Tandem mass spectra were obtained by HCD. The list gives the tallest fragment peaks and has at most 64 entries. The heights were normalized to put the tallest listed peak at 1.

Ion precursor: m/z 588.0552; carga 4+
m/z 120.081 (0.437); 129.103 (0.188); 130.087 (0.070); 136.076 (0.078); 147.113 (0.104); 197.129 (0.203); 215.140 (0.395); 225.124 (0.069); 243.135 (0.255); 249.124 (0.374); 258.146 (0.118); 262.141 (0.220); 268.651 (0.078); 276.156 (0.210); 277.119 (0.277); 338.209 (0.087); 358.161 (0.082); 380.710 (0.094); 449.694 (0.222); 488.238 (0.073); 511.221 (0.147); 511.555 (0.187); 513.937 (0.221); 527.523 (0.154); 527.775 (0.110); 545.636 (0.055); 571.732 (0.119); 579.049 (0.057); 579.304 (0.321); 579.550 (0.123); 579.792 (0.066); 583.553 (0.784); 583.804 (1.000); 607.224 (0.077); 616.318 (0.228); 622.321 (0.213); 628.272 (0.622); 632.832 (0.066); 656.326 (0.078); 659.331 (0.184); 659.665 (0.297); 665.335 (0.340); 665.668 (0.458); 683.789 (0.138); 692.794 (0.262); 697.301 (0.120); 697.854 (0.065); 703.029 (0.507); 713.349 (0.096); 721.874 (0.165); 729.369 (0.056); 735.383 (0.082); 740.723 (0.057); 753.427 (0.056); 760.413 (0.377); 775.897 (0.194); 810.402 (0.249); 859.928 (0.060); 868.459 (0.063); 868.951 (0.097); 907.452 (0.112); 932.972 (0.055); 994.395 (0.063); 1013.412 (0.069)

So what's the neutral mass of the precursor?
Using (m/z − 1.00728) × 4, the mass is 2348.192 Da.

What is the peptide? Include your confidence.
ELLEEGKGVIRGNKEYEEEK [99%]

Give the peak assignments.
precursor-NH3⁴⁺ 583.804; precursor-H2O⁴⁺ 583.553; y18³⁺ 703.029; y17³⁺ 13C 665.668; a2 215.140; y17³⁺ 665.335; y15³⁺ 579.304; b2 243.135; y16³⁺ 622.321; y2 276.156; y13²⁺ 775.897; y1-H2O 129.103; y18⁴⁺ 527.523; y5 697.301; y2-H2O 258.146; y18⁴⁺ 13C 527.775; y1 147.113; b3-H2O 338.209; Y immonium 136.076; y1-NH3 130.087; b2-H2O 225.124; y11²⁺ 697.854; y15²⁺ 868.459; y19³⁺ 740.723; b14-H2O²⁺ 753.427; y16²⁺ 932.972